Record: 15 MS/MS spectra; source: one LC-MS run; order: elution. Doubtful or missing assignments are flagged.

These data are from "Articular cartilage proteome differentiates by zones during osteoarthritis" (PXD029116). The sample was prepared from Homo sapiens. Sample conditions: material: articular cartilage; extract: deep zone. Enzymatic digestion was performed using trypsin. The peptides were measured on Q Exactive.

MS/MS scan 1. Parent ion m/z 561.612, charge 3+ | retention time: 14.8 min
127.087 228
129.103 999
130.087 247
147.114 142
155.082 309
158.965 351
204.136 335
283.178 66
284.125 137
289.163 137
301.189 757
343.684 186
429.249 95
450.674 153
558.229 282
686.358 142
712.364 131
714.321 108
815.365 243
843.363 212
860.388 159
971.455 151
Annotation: 147.114 (y1 +K), 204.136 (y2 +G), 301.189 (y3 +P), 429.249 (y5 +GA), 712.364 (y8 +GPE), 558.229 (b5), 714.321 (b7 +VG), 843.363 (b8 +E), 971.455 (b9 +K), 129.103 (y1-H2O), 130.087 (y1-NH3), 283.178 (y3-H2O), 815.365 (a8), 127.087 (internal GP-CO), 155.082 (internal GP), 284.125 (internal GPE)
Likeliest peptide: (cam)-GDRGDVGEKGPEGAPGK (70%) or anything else (30%)
Neutral mass: 1681.814 Da

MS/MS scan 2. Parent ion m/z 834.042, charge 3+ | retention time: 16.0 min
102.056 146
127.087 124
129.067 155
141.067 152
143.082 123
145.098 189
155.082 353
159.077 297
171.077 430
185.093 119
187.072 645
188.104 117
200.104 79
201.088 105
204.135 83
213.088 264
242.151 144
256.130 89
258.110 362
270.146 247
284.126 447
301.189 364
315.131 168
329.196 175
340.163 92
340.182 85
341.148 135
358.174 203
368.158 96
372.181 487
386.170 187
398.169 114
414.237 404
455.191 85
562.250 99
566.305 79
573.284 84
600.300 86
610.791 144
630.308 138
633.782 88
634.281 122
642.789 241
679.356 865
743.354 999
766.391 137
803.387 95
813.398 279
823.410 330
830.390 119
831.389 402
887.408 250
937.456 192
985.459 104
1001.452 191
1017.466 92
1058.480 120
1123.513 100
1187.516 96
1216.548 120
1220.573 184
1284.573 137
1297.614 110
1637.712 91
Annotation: 329.196 (y3 +GPR), 573.284 (y5 +P(ox)M), 630.308 (y6 +G), 743.354 (y7 +P(ox)), 372.181 (y7++), 830.390 (y8 +S), 887.408 (y9 +G), 1001.452 (y10 +N), 1187.516 (y12 +GE), 187.072 (b2 +GE), 258.110 (b3 +A), 315.131 (b4 +G), 386.170 (b5 +A), 368.158 (b5-H2O), 159.077 (a2), 358.174 (a5), 200.104 (internal AGA), 270.146 (internal P(ox)GV), 284.126 (internal P(ox)GP(ox)), 414.237 (internal VKGE), 102.056 (immonium E)
Likeliest peptide: GEAGAP(ox)GVKGESGSP(ox)GENGSP(ox)GP(ox)MGPR (20%) or GEAGAP(ox)GVKGESGSP(ox)GENGSP(ox)GPM(ox)GPR (15%) or anything else (65%)
Neutral mass: 2499.104 Da

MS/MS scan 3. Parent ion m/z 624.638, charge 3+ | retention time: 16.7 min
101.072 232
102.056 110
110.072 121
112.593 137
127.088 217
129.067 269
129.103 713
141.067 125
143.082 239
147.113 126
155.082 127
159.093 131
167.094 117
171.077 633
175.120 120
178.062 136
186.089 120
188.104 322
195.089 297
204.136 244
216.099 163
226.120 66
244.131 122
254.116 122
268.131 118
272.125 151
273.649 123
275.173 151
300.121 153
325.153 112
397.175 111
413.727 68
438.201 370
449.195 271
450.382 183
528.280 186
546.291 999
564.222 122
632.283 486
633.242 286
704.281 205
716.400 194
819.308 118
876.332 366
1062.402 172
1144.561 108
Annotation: 147.113 (y1 +K), 204.136 (y2 +G), 275.173 (y3 +A), 546.291 (y6 +P(ox)GT), 273.649 (y6++), 716.400 (y8 +GL), 195.089 (b2 +GH), 632.283 (b7), 129.103 (y1-H2O), 528.280 (y6-H2O), 413.727 (y9-H2O++), 167.094 (a2), 254.116 (internal P(ox)GT-H2O), 268.131 (internal P(ox)GP), 272.125 (internal P(ox)GT), 300.121 (internal P(ox)GE), 325.153 (internal GPP(ox)G), 397.175 (internal PP(ox)GE), 438.201 (internal P(ox)GPP(ox)G), 101.072 (immonium Q), 102.056 (immonium E), 110.072 (immonium H)
Likeliest peptide: GHP(ox)GPP(ox)GPP(ox)GEQGLP(ox)GTAGK (30%) or anything else (70%)
Neutral mass: 1870.892 Da

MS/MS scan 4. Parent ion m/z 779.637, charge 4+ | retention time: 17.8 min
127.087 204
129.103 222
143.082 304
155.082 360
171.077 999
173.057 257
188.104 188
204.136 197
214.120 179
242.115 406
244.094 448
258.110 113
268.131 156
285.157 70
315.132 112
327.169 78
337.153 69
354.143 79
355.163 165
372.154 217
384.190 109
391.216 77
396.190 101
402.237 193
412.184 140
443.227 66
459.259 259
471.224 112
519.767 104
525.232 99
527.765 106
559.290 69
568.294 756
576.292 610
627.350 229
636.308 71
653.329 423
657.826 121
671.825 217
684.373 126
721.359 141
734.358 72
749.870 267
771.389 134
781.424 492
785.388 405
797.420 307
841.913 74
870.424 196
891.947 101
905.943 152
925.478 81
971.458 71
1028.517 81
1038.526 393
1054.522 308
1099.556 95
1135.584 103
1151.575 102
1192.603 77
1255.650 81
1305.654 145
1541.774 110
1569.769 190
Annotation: 204.136 (y2 +GK), 402.237 (y4 +PT), 459.259 (y5 +G), 627.350 (y7 +PA), 684.373 (y8 +G), 781.424 (y9 +P), 391.216 (y9++), 925.478 (y11 +GS), 1038.526 (y12 +P(ox)), 519.767 (y12++), 1135.584 (y13 +P), 568.294 (y13++), 1192.603 (y14 +G), 1305.654 (y15 +P(ox)), 653.329 (y15++), 173.057 (b2 +DG), 244.094 (b3 +A), 315.132 (b4 +A), 372.154 (b5 +G), 471.224 (b6 +V), 636.308 (b14++), 671.825 (b15++ +A), 721.359 (b16++ +V), 749.870 (b17++ +G), 1569.769 (b18 +A), 785.388 (b18++), 841.913 (b19++ +P(ox)), 870.424 (b20++ +G), 905.943 (b21++ +A), 129.103 (y1-H2O), 559.290 (y13-H2O++), 354.143 (b5-H2O), 443.227 (a6), 1541.774 (a18), 127.087 (internal GP-CO), 143.082 (internal AA), 155.082 (internal GP), 171.077 (internal P(ox)G), 242.115 (internal GAP(ox)), 258.110 (internal P(ox)GS), 268.131 (internal P(ox)GP), 285.157 (internal GAVG), 327.169 (internal AGPT), 355.163 (internal P(ox)GAP(ox)), 412.184 (internal P(ox)GAP(ox)G), 525.232 (internal P(ox)GPP(ox)GS)
Likeliest peptide: DGAAGVKGDRGETGAVGAP(ox)GAP(ox)GPP(ox)GSPGPAGPTGK (75%) or anything else (25%)
Neutral mass: 3114.519 Da

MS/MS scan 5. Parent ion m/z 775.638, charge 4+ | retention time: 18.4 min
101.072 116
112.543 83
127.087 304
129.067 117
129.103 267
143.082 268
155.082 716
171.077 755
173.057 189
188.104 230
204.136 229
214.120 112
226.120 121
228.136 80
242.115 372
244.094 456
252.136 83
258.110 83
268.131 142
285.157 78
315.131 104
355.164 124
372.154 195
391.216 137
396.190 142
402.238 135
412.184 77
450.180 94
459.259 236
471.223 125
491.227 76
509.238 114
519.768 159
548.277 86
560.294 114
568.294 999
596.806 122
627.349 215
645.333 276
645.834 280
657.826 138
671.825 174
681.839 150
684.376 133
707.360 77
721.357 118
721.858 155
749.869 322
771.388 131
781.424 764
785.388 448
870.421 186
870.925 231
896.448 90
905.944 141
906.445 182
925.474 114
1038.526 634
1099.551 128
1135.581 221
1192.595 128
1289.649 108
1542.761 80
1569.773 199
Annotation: 204.136 (y2 +GK), 402.238 (y4 +PT), 459.259 (y5 +G), 627.349 (y7 +PA), 684.376 (y8 +G), 781.424 (y9 +P), 391.216 (y9++), 925.474 (y11 +GS), 1038.526 (y12 +P(ox)), 519.768 (y12++), 1135.581 (y13 +P), 568.294 (y13++), 1192.595 (y14 +G), 596.806 (y14++), 1289.649 (y15 +P), 645.333 (y15++), 173.057 (b2 +DG), 244.094 (b3 +A), 315.131 (b4 +A), 372.154 (b5 +G), 471.223 (b6 +V), 671.825 (b15++), 721.357 (b16++ +V), 749.869 (b17++ +G), 1569.773 (b18 +A), 785.388 (b18++), 870.421 (b20++ +P(ox)G), 905.944 (b21++ +A), 129.103 (y1-H2O), 101.072 (internal GA-CO), 127.087 (internal PG-CO), 129.067 (internal GA), 143.082 (internal AA), 155.082 (internal PG), 171.077 (internal P(ox)G), 226.120 (internal GAP), 228.136 (internal AGV), 242.115 (internal GAP(ox)), 252.136 (internal PGP), 258.110 (internal P(ox)GS), 268.131 (internal GPP(ox)), 285.157 (internal GAVG), 355.164 (internal PP(ox)GS), 396.190 (internal P(ox)GAPG), 412.184 (internal P(ox)GSPG), 509.238 (internal PGPP(ox)GS), 645.834 (y15++ M+1), 721.858 (b16++ M+1), 870.925 (b20++ M+1), 906.445 (b21++ M+1)
Likeliest peptide: DGAAGVKGDRGETGAVGAP(ox)GAPGPP(ox)GSPGPAGPTGK (75%) or anything else (25%)
Neutral mass: 3098.523 Da

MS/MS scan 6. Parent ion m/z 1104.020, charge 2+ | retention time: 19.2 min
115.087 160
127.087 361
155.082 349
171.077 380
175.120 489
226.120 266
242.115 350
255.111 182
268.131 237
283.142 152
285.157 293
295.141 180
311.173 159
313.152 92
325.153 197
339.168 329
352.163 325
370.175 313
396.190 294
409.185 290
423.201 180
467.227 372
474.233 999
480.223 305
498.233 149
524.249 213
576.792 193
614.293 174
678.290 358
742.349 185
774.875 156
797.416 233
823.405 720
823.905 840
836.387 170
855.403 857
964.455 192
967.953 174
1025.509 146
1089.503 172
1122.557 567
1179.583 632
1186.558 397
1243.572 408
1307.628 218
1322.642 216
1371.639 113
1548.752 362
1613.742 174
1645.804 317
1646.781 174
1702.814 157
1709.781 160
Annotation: 175.120 (y1 +R), 474.233 (y4 +P(ox)GE), 678.290 (y6 +GM(ox)), 1089.503 (y10), 1186.558 (y11 +P), 1243.572 (y12 +G), 1371.639 (y13 +Q), 1709.781 (y17), 855.403 (y17++), 967.953 (y20++ +PAG), 370.175 (b5), 498.233 (b7 +AG), 836.387 (b11), 964.455 (b12 +Q), 614.293 (y6-CH4SO), 742.349 (y7-CH4SO), 1025.509 (y10-CH4SO), 1122.557 (y11-CH4SO), 1179.583 (y12-CH4SO), 1548.752 (y16-CH4SO), 1645.804 (y17-CH4SO), 823.405 (y17-CH4SO++), 1702.814 (y18-CH4SO), 255.111 (b4-H2O), 352.163 (b5-H2O), 423.201 (b6-H2O), 480.223 (b7-H2O), 226.120 (internal GPA), 242.115 (internal SGP), 268.131 (internal GPP(ox)), 283.142 (internal QGP), 313.152 (internal ASGP), 325.153 (internal GPP(ox)G), 339.168 (internal AGPP(ox)), 396.190 (internal QGPP(ox)), 467.227 (internal PP(ox)GAQ), 524.249 (internal PP(ox)GAQG), 823.905 (y17-CH4SO++ M+1)
Likeliest peptide: GASGPAGPP(ox)GAQGPP(ox)GLQGM(ox)P(ox)GER (35%) or anything else (65%)
Neutral mass: 2206.025 Da

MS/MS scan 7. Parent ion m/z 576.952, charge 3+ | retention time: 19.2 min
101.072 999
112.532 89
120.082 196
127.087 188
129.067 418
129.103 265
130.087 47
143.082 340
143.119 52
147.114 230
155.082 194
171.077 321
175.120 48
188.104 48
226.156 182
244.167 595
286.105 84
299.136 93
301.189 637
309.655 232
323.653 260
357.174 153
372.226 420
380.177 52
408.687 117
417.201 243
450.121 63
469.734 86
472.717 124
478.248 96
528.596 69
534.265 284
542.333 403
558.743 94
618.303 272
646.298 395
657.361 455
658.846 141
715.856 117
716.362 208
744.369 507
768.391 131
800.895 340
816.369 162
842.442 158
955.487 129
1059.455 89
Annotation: 147.114 (y1 +K), 244.167 (y2 +P), 301.189 (y3 +G), 715.856 (y14++), 744.369 (y15++ +G), 800.895 (y16++ +P(ox)), 534.265 (y16+++), 129.067 (b2 +GA), 299.136 (b4 +P(ox)G), 129.103 (y1-H2O), 130.087 (y1-NH3), 226.156 (y2-H2O), 768.391 (y8-H2O), 469.734 (y10-H2O++), 101.072 (a2), 127.087 (internal GP-CO), 143.082 (internal P(ox)G-CO), 155.082 (internal GP), 171.077 (internal P(ox)G), 120.082 (immonium F)
Likeliest peptide: GAP(ox)GNRGFP(ox)GSDGLP(ox)GPK (40%) or anything else (60%)
Neutral mass: 1727.834 Da

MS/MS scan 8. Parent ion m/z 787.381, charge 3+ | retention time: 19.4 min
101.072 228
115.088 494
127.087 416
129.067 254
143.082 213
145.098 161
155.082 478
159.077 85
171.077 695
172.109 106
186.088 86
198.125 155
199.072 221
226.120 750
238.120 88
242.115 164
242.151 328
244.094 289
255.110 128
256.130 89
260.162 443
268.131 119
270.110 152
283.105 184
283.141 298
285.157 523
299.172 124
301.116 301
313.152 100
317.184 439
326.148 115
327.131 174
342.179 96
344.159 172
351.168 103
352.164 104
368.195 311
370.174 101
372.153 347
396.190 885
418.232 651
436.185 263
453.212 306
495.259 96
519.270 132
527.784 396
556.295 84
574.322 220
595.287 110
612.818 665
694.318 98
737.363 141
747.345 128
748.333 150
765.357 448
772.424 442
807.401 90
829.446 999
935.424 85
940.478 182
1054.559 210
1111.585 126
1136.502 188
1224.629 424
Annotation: 260.162 (y2 +P(ox)K), 317.184 (y3 +G), 418.232 (y4 +T), 574.322 (y6 +GV), 772.424 (y8 +PT), 829.446 (y9 +G), 1054.559 (y11 +PQ), 527.784 (y11++), 1111.585 (y12 +G), 556.295 (y12++), 1224.629 (y13 +P(ox)), 612.818 (y13++), 244.094 (b3 +GDA), 301.116 (b4 +G), 372.153 (b5 +A), 1136.502 (b14), 242.151 (y2-H2O), 299.172 (y3-H2O), 940.478 (y10-NH3), 519.270 (y11-NH3++), 283.105 (b4-H2O), 344.159 (a5), 238.120 (internal GPT-H2O), 242.115 (internal GAP(ox)), 256.130 (internal GPT), 268.131 (internal P(ox)GP), 283.141 (internal GPQ), 313.152 (internal AGAP(ox)), 370.174 (internal QGPS), 396.190 (internal P(ox)GPQ), 453.212 (internal P(ox)GPQG), 101.072 (immonium Q)
Likeliest peptide: GDAGAP(ox)GPQGPSGAP(ox)GPQGPTGVTGP(ox)K (30%) or anything else (70%)
Neutral mass: 2359.121 Da

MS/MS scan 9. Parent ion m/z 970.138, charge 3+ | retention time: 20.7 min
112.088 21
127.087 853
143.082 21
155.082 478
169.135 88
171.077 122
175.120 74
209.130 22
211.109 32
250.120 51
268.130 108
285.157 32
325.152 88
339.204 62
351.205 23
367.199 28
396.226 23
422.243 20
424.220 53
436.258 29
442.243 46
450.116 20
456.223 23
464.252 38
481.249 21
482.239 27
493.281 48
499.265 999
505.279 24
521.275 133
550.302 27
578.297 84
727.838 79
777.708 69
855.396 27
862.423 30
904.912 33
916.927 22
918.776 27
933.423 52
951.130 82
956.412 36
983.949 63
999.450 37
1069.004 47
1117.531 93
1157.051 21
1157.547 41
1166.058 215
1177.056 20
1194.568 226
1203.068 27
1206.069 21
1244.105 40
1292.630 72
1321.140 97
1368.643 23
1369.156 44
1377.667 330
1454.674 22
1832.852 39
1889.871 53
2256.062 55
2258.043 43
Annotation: 175.120 (y1 +R), 442.243 (y4 +PP(ox)G), 499.265 (y5 +G), 855.396 (y9), 999.450 (y11 +GS), 1454.674 (y15), 727.838 (y15++), 904.912 (y19++), 933.423 (y20++ +G), 983.949 (y21++ +T), 1069.004 (y23++ +GL), 1117.531 (y24++ +P), 1166.058 (y25++ +P), 1194.568 (y26++ +G), 1244.105 (y27++ +V), 1292.630 (y28++ +P), 1321.140 (y29++ +G), 1377.667 (y30++ +P(ox)), 918.776 (y30+++), 951.130 (y31+++ +P), 155.082 (b2 +GP), 268.130 (b3 +P(ox)), 325.152 (b4 +G), 521.275 (b6 +PV), 578.297 (b7 +G), 482.239 (y5-NH3), 1157.051 (y25-H2O++), 1157.547 (y25-NH3++), 1369.156 (y30-NH3++), 250.120 (b3-H2O), 127.087 (a2), 493.281 (a6), 550.302 (a7), 143.082 (internal P(ox)G-CO), 171.077 (internal P(ox)G), 211.109 (internal PP(ox)), 351.205 (internal PVGP), 367.199 (internal P(ox)GPV), 424.220 (internal P(ox)GPVG), 456.223 (internal EP(ox)GR), 464.252 (internal PP(ox)GPV), 505.279 (internal PVGPPG), 112.088 (immonium R-NH3)
Likeliest peptide: GPP(ox)GPVGPPGLTGPAGEP(ox)GREGSP(ox)GADGPP(ox)GR (70%) or anything else (30%)
Neutral mass: 2907.392 Da

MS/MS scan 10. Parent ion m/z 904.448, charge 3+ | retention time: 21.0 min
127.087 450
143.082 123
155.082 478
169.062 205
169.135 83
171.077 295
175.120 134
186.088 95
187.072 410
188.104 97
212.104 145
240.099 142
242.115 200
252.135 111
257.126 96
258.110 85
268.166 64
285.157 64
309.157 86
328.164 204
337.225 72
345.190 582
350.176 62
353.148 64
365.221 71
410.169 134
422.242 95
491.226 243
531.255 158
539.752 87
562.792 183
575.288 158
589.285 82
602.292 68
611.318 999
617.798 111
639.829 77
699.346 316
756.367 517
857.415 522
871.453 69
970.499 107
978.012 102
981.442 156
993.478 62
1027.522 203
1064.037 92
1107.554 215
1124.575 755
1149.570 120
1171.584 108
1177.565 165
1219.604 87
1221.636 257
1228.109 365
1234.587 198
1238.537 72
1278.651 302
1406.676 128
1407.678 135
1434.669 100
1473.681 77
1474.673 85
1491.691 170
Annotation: 175.120 (y1 +R), 345.190 (y3 +P(ox)G), 531.255 (y5 +GE), 602.292 (y6 +A), 699.346 (y7 +P), 350.176 (y7++), 756.367 (y8 +G), 857.415 (y9 +T), 970.499 (y10 +L), 1027.522 (y11 +G), 1124.575 (y12 +P), 562.792 (y12++), 1221.636 (y13 +P), 611.318 (y13++), 1278.651 (y14 +G), 639.829 (y14++), 871.453 (y19++), 978.012 (y21++ +RG), 1064.037 (y23++ +GD), 1107.554 (y24++ +S), 1171.584 (y26++ +GA), 1228.109 (y27++ +P(ox)), 186.088 (b2 +QG), 257.126 (b3 +A), 328.164 (y3-NH3), 1219.604 (y27-NH3++), 169.062 (b2-NH3), 240.099 (b3-NH3), 353.148 (b4-NH3), 410.169 (b5-NH3), 1473.681 (b17-NH3), 127.087 (internal GP-CO), 143.082 (internal P(ox)G-CO), 155.082 (internal GP), 171.077 (internal P(ox)G), 187.072 (internal GE), 242.115 (internal GAP(ox)), 252.135 (internal GPP), 258.110 (internal AGE), 268.166 (internal PGL), 309.157 (internal GPPG), 365.221 (internal PPGL), 1474.673 (b17-NH3 M+1)
Likeliest peptide: QGAP(ox)GASGDRGPP(ox)GPVGPPGLTGPAGEP(ox)GR (65%) or anything else (35%)
Neutral mass: 2710.322 Da

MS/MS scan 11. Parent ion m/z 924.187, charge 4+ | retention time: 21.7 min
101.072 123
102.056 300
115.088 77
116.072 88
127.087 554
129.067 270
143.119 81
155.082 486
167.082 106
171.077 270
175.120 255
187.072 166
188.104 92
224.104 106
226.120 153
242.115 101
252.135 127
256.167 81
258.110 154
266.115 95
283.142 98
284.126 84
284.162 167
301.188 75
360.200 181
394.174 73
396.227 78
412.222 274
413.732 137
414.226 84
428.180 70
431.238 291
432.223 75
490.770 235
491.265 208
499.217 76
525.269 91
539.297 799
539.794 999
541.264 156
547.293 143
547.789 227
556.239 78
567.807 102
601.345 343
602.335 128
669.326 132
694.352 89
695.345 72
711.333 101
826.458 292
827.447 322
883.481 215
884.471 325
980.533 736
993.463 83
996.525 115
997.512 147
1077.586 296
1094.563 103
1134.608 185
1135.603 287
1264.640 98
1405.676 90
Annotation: 175.120 (y1 +R), 360.200 (y3 +GQ), 431.238 (y4 +A), 601.345 (y6 +GL), 826.458 (y8 +PQ), 413.732 (y8++), 883.481 (y9 +G), 980.533 (y10 +P), 490.770 (y10++), 1077.586 (y11 +P), 539.297 (y11++), 1134.608 (y12 +G), 567.807 (y12++), 129.067 (b2 +AG), 258.110 (b3 +E), 428.180 (b5 +P(ox)G), 541.264 (b6 +L), 669.326 (b7 +Q), 101.072 (a2), 224.104 (internal GPS-H2O), 226.120 (internal GPA), 242.115 (internal GPS), 252.135 (internal GPP), 266.115 (internal EGP-H2O), 283.142 (internal QGP), 284.126 (internal EGP), 284.162 (internal P(ox)GL), 396.227 (internal LQGP), 412.222 (internal P(ox)GLQ), 499.217 (internal PSGAEG), 525.269 (internal PP(ox)GEK), 102.056 (immonium E), 539.794 (y11++ M+1)
Likeliest peptide: AGEP(ox)GLQGPAGPP(ox)GEKGEP(ox)GDDGPSGAEGPPGPQGLAGQR (25%) or anything else (75%)
Neutral mass: 3692.719 Da

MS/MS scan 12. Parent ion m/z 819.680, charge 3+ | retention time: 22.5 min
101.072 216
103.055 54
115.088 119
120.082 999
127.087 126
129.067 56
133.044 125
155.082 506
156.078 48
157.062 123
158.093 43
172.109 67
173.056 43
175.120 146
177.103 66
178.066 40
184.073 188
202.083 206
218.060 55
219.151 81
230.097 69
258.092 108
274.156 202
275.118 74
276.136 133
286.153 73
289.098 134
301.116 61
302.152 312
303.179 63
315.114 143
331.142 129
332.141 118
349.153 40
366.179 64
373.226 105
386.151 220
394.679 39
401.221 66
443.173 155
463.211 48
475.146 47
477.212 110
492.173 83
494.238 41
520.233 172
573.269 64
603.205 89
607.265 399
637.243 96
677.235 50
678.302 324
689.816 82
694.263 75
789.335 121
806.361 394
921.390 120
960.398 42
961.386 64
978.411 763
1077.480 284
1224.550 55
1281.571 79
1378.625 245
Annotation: 175.120 (y1 +R), 303.179 (y2 +Q), 463.211 (y3 +C(cam)), 520.233 (y4 +G), 607.265 (y5 +S), 678.302 (y6 +A), 806.361 (y7 +Q), 921.390 (y8 +D), 978.411 (y9 +G), 1077.480 (y10 +V), 1224.550 (y11 +F), 1281.571 (y12 +G), 1378.625 (y13 +P), 689.816 (y13++), 202.083 (b2 +(cam)-GS), 349.153 (b3 +F), 477.212 (b4 +Q), 637.243 (b5 +C(cam)), 694.263 (b6 +G), 158.093 (y1-NH3), 286.153 (y2-NH3), 789.335 (y7-NH3), 394.679 (y7-H2O++), 960.398 (y9-H2O), 961.386 (y9-NH3), 184.073 (b2-H2O), 331.142 (b3-H2O), 677.235 (b6-NH3), 127.087 (internal GP-CO), 155.082 (internal GP), 173.056 (internal GD), 218.060 (internal C(cam)G), 230.097 (internal PC(cam)-CO), 258.092 (internal PC(cam)), 276.136 (internal FQ), 289.098 (internal QC(cam)), 301.116 (internal GDQ), 302.152 (internal PGF), 315.114 (internal C(cam)GP), 386.151 (internal PC(cam)Q), 401.221 (internal PGFV), 443.173 (internal QC(cam)GP), 475.146 (internal C(cam)GPC(cam)), 573.269 (internal PGFVGD), 101.072 (immonium Q), 120.082 (immonium F), 133.044 (immonium C(cam))
Likeliest peptide: (cam)-GSFQC(cam)GPC(cam)QPGFVGDQASGC(cam)QR (70%) or anything else (30%)
Neutral mass: 2456.018 Da

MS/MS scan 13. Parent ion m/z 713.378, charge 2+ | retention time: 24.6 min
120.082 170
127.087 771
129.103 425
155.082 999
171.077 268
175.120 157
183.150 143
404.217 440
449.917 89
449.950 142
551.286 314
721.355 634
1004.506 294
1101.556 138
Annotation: 404.217 (y4), 551.286 (y5 +F), 721.355 (y7 +P(ox)G), 1004.506 (y10 +P(ox)GI), 1101.556 (y11 +P), 155.082 (b2 +GP), 129.103 (y1-H2O), 127.087 (a2), 171.077 (internal P(ox)G), 120.082 (immonium F)
Likeliest peptide: GPIGPP(ox)GIP(ox)GFP(ox)GSK (40%) or anything else (60%)
Neutral mass: 1424.741 Da

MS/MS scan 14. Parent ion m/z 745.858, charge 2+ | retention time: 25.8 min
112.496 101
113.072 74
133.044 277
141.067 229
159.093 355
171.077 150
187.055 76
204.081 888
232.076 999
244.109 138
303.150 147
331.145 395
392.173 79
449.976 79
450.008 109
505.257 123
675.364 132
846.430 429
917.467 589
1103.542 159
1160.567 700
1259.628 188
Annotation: 392.173 (y3 +C(cam)GR), 505.257 (y4 +L), 675.364 (y6 +GI), 846.430 (y8 +GN), 917.467 (y9 +A), 1103.542 (y10 +W), 1160.567 (y11 +G), 1259.628 (y12 +V), 232.076 (b2 +C(cam)A), 331.145 (b3 +V), 133.044 (a1), 204.081 (a2), 303.150 (a3), 244.109 (internal GW), 159.093 (immonium W)
Likeliest peptide: C(cam)AVGWAGNGILC(cam)GR (99%)
Mods: carbamidomethylation on C1 and carbamidomethylation on C12; From protein: Cartilage oligomeric matrix protein (COMP, P49747); Protein positions: 255-268; Neutral mass: 1489.701 Da; Termini: one end was not made by the enzyme

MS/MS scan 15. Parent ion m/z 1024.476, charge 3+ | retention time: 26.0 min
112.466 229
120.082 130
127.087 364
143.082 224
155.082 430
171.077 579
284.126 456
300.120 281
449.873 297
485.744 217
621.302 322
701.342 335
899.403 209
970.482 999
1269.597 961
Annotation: 701.342 (y7), 970.482 (y10 +P(ox)GV), 485.744 (y10++), 1269.597 (y13 +P(ox)GE), 155.082 (b2 +GP), 621.302 (b8), 127.087 (a2), 143.082 (internal P(ox)G-CO), 171.077 (internal P(ox)G), 300.120 (internal P(ox)GE), 120.082 (immonium F)
Likeliest peptide: GPP(ox)GPAGAPGPQGFQGNP(ox)GEP(ox)GEP(ox)GVSGPMGPR (15%) or GPP(ox)GPAGAP(ox)GPQGFQGNPGEP(ox)GEP(ox)GVSGPMGPR (15%) or anything else (70%)
Neutral mass: 3070.406 Da